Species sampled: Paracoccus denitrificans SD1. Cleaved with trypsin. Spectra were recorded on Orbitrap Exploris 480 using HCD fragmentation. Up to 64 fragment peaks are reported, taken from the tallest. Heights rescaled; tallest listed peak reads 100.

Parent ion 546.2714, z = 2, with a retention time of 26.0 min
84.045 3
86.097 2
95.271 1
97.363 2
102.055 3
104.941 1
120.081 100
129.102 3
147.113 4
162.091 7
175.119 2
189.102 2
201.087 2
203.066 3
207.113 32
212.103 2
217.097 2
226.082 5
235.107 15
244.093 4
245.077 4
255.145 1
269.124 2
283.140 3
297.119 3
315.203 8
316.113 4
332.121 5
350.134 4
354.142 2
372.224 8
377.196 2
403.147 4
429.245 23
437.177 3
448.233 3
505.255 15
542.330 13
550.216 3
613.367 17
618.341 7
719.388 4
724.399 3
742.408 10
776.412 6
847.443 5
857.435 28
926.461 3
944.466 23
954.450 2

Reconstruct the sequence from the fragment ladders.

For the precursor at m/z 546.2714 in charge state 2+, the neutral mass is 1090.528 Da.

y series (read from the C-terminus; start 19.018, water plus a proton):
y1 147.113: +128.095 = K
y3 315.203: +168.090 = a gap, perhaps A + P
y4 372.224: +57.021 = G
y5 429.245: +57.021 = G
y6 542.330: +113.085 = L/I
y7 613.367: +71.037 = A
y8 742.408: +129.041 = E
y9 857.435: +115.027 = D
y10 944.466: +87.031 = S
Delta mass, final y ion to intact peptide (MH+): 147.07 = F

Stepping through the b ions from the N-terminus, beginning from a proton (1.007):
b2 235.107: +234.100 = a gap, perhaps A + Y, or F + S, or H + P
b3 350.134: +115.027 = D
b5 550.216: +200.082 = a gap, perhaps A + E

Together the steps give FSDEALGG[168.090 Da]K, with each open stretch written as its mass. Mass does not tell L from I, so L stands for either.

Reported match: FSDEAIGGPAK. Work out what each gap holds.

168.090 Da is PA, whose residues add up to 168.090.
Calculated mass 1090.529 Da; observed 1090.528 Da.

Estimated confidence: confident, 99%
Fragment assignments:
84.045 imm. E-H2O
86.097 imm. L/I
102.055 imm. E
120.081 imm. F
129.102 y1-H2O
147.113 y1
201.087 internal EA
203.066 internal SD
207.113 a2
212.103 internal GGP
217.097 b2-H2O
235.107 b2
245.077 internal DE
283.140 internal GGPA
315.203 y3
316.113 internal DEA
332.121 b3-H2O
350.134 b3
372.224 y4
403.147 internal SDEA
429.245 y5
542.330 y6
550.216 b5
613.367 y7
724.399 y8-H2O
742.408 y8
857.435 y9
926.461 y10-H2O
944.466 y10